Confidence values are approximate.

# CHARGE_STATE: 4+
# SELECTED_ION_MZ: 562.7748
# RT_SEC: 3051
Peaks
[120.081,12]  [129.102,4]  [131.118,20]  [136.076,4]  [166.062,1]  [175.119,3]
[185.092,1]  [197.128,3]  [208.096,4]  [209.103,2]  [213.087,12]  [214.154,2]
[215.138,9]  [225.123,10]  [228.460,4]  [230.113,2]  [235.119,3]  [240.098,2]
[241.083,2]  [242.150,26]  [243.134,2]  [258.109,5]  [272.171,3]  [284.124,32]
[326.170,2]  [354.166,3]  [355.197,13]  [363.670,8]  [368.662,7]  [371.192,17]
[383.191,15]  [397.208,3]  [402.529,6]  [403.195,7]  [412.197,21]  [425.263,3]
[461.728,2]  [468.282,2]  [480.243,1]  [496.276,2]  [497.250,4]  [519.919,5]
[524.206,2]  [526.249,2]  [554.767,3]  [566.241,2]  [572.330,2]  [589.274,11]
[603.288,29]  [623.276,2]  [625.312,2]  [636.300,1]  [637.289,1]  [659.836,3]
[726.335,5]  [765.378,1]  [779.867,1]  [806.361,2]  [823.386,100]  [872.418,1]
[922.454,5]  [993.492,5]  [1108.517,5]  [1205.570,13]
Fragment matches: {"175.12": "y1 +R", "425.26": "y3 +IH", "572.33": "y4 +F", "209.10": "b2 +HA", "524.21": "b5 +GEE", "623.28": "b6 +V", "120.08": "imm F"}
Peptide call: HAGEEVFTSKEEANFFIHR (90%)
PTMs: none
Molecular formula: C101H146N28O31
Calculated monoisotopic mass: 2247.0709 Da
Error: -0.3 ppm
Intensity explained: 5%
Bond coverage: 6 of 18
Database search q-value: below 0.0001
Species: Homo sapiens
Measured neutral mass: 2247.070 Da

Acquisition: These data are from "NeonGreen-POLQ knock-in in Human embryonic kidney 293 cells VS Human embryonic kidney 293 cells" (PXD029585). Origin (species): Homo sapiens. Sample conditions: strain: HEK-293T; material: nuclear extract; extract: mNeonGreen-Trap immunoprecipitation. Protease: trypsin. Instrument used: Orbitrap Exploris 480. Fragmentation used: HCD.